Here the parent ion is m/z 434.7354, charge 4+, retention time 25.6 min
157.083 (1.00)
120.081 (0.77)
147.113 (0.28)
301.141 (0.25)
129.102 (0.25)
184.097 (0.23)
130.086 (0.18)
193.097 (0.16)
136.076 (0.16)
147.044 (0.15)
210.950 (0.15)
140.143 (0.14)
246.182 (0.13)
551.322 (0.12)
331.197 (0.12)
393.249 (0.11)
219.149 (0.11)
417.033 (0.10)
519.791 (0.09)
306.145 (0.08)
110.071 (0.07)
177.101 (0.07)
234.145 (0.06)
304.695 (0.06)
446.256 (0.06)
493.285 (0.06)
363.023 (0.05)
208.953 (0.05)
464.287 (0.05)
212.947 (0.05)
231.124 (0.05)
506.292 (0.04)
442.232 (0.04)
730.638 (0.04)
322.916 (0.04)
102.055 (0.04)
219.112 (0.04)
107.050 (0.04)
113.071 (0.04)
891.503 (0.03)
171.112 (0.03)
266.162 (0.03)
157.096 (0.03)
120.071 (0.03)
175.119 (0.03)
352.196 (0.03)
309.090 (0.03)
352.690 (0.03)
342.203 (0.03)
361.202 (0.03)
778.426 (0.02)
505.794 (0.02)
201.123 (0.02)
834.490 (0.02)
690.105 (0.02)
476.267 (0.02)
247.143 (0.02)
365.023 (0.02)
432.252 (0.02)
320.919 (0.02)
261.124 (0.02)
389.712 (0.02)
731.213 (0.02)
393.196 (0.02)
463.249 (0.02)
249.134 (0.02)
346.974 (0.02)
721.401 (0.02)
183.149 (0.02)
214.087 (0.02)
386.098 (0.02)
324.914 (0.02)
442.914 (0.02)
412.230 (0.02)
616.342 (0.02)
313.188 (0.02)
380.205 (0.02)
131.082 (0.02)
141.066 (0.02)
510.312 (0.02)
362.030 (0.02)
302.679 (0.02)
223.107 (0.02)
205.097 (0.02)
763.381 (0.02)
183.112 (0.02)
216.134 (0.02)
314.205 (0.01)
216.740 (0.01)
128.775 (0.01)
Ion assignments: H immonium (110.071); F immonium (120.081); y1-H2O (129.102); y1-NH3 (130.086); y1 (147.113); y2 (246.182); b2-NH3 (249.134); b2 (266.162); int SAF (306.145); b5-H2O++ (352.196); b5-NH3++ (352.690); b5++ (361.202); b3 (380.205); y3 (393.249); b7++ (446.256); y4 (464.287); b4-NH3 (476.267); b4 (493.285); b8++ (519.791); y5 (551.322); b5 (721.401); b6 (834.490); b7 (891.503)
Hits:
  KHNLK[Succinyl]LGFM[Oxidation]SAFVK, probability 99%
Modified residues: succinylation on K5 and oxidation on M9
Molecular formula: C80H126N20O21S
Calculated mass: 1734.9127 Da
Explained intensity: 38%
Backbone bonds with an ion: 12 of 13
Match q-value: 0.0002
Neutral mass: 1734.912 Da
Stretches of unproven order: K1-H2

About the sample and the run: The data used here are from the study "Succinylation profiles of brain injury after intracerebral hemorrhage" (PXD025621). Sample from Mus musculus. Experimental condition: strain: C57BL/6; material: brain tissue; treatment: sham (saline injection); time: 3 days after surgery; extract: succinyllysine-enriched peptides. Proteins were subjected to digestion with trypsin. Fragmentation by HCD; spectra measured on Q Exactive HF.